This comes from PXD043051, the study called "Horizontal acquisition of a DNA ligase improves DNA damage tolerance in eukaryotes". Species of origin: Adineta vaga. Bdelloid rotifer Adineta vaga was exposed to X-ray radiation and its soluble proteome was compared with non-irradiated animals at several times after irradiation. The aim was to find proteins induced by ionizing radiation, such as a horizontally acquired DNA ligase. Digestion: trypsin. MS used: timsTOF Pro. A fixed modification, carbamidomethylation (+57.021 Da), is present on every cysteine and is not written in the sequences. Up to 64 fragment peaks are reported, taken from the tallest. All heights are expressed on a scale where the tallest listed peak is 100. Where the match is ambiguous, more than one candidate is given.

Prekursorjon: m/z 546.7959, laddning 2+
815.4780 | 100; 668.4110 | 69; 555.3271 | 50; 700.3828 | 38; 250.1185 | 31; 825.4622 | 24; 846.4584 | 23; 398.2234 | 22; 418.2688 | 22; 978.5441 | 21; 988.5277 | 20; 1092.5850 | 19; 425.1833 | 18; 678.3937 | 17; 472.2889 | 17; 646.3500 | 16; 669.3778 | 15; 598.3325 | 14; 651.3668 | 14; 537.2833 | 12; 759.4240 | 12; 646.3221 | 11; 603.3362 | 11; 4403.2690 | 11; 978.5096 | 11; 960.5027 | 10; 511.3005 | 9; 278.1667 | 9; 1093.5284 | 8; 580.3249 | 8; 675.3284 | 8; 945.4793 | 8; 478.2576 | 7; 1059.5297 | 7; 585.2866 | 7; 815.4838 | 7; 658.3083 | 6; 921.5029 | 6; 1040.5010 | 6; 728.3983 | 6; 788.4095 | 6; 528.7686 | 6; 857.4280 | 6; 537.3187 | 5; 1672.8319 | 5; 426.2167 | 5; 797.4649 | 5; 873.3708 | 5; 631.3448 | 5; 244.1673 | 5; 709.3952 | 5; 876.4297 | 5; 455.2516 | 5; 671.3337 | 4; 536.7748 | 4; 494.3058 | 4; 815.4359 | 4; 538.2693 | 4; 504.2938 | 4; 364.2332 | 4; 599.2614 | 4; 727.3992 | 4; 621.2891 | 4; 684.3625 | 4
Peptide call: NYFLHLSAK
ID confidence: 0.99
Modified residues: none
Chemical formula: C52H77N13O13
Monoisotopic mass: 1091.5764 Da
Mass error: +0.8 ppm
Backbone bonds with an ion: 6 of 8
Order not shown by the fragments: S7-K9
Fragment ions: y7 815.4780, y6 668.4110, y5 555.3271, a2 250.1185, y4 418.2688, y8 978.5441, precursor 1092.5850, b3 425.1833, int. FLHL 511.3005, y5++ 278.1667, b5 675.3284, b6 788.4095, b7-H2O 857.4280, y5-H2O 537.3187, y7-H2O 797.4649, b4 538.2693, int. LHL 364.2332